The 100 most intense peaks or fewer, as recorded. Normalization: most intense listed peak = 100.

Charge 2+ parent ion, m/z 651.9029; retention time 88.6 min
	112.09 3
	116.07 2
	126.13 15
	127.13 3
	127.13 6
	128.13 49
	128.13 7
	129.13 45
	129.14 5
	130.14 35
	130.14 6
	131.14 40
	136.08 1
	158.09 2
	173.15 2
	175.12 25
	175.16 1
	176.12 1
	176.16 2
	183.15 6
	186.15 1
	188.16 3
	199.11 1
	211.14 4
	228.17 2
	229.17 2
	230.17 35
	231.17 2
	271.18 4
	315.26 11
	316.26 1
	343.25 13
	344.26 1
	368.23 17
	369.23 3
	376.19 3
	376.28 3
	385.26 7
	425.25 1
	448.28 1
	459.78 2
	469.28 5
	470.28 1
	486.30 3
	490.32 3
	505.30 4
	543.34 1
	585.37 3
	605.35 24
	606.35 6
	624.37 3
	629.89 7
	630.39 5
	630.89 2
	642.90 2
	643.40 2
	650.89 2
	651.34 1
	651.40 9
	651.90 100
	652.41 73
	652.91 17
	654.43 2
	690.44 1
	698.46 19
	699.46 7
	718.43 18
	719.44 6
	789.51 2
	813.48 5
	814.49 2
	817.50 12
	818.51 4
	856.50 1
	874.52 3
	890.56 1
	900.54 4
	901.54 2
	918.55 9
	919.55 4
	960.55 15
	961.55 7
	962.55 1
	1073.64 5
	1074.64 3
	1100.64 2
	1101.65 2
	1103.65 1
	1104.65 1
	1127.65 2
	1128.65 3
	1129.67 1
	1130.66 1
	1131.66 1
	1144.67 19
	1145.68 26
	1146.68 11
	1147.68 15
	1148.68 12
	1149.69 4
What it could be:
1. (+229.16)-IFDLVTPIR	0.99
Monoisotopic mass: 1301.7910 Da
Precursor mass error: +0.2 ppm
Share of listed intensity explained: 80%
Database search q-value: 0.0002
Stretches of unproven order: P7-I8
Peak annotations: y1 (175.12) | y3 (385.26) | y4 (486.30) | y5 (585.37) | y6 (698.46) | y7 (813.48) | y8 (960.55) | b1 (343.25) | b2 (490.32) | b3 (605.35) | b4 (718.43) | b5 (817.50) | b6 (918.55) | y1-NH3 (158.09) | y2-NH3 (271.18) | y3-NH3 (368.23) | y4-NH3 (469.28) | b6-H2O (900.54) | a1 (315.26) | a4 (690.44) | a5 (789.51) | a6 (890.56) | parent-H2O(2+) (642.90) | parent(2+) (651.90) | internal PI-CO (183.15) | internal TP (199.11) | internal PI (211.14) | internal FDL (376.19) | immonium R-NH3 (112.09) | whole tag (230.17) | reporter (126.13) | reporter (127.13) | reporter (127.13) | reporter (128.13) | reporter (128.13) | reporter (129.13) | reporter (129.14) | reporter (130.14) | reporter (130.14) | reporter (131.14) | y1 13C (176.12) | whole tag 13C (231.17) | a1 13C (316.26) | b1 13C (344.26) | y3-NH3 13C (369.23) | y4-NH3 13C (470.28) | b3 13C (606.35) | parent-H2O(2+) 13C (643.40) | parent(2+) 13C (652.41) | parent(2+) 13C2 (652.91) | y6 13C (699.46) | b4 13C (719.44) | y7 13C (814.49) | b5 13C (818.51) | b6-H2O 13C (901.54) | b6 13C (919.55) | y8 13C (961.55) | y8 13C2 (962.55)

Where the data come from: The biological material was derived from Synechococcus elongatus PCC 7942 = FACHB-805. The peptides result from digestion with trypsin. Spectra from Orbitrap Fusion Lumos, fragmentation method HCD.